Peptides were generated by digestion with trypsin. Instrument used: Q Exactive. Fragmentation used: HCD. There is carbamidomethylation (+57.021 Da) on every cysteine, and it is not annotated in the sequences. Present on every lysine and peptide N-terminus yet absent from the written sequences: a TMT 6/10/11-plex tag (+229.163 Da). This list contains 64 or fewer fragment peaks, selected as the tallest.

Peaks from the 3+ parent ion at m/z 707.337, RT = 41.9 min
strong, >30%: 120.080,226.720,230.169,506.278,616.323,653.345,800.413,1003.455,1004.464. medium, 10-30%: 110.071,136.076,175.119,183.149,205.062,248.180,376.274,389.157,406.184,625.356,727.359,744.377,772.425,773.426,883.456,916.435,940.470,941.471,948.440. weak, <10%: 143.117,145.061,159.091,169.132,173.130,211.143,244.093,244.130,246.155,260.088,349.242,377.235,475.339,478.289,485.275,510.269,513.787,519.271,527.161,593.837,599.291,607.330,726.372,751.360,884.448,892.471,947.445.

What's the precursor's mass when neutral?
The calculation (m/z − 1.00728) × 3 returns 2118.989 Da.

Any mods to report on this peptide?
Yes, the peptide bears oxidation on M5.

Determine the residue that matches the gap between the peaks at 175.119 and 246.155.
The two peaks differ by 71.036; this matches alanine (A), residue mass 71.037.

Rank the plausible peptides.
FEFFM(ox)GLSGDQPICAR
Assignment confidence: 99%

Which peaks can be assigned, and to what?
175.119 -> y1, 246.155 -> y2, 406.184 -> y3, 519.271 -> y4, 616.323 -> y5, 744.377 -> y6, 916.435 -> y8, 1003.455 -> y9, 377.235 -> b1, 506.278 -> b2, 653.345 -> b3, 800.413 -> b4, 947.445 -> b5, 1004.464 -> b6, 389.157 -> y3-NH3, 599.291 -> y5-NH3, 727.359 -> y6-NH3, 883.456 -> b5-CH4SO, 940.470 -> b6-CH4SO, 349.242 -> a1, 478.289 -> a2, 625.356 -> a3, 772.425 -> a4, 145.061 -> int SG, 183.149 -> int PI-CO, 205.062 -> int M(ox)G, 211.143 -> int PI, 244.093 -> int DQ, 260.088 -> int SGD, 120.080 -> immonium F, 230.169 -> cleaved tag, 773.426 -> a4 M+1, 884.448 -> b5-CH4SO M+1, 941.471 -> b6-CH4SO M+1

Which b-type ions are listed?
b1, b2, b3, b4, b5 and b6.

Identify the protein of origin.
Methionine S-methyltransferase (MMT1, Q9LTB2), residues 324 to 339 (other genes whose proteins hold it: 2).

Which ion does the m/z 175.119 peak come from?
For m/z 175.119, the assignment is y1: the last residue (R), charge 1+.

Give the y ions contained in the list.
y1, y2, y3, y4, y5, y6, y8 and y9.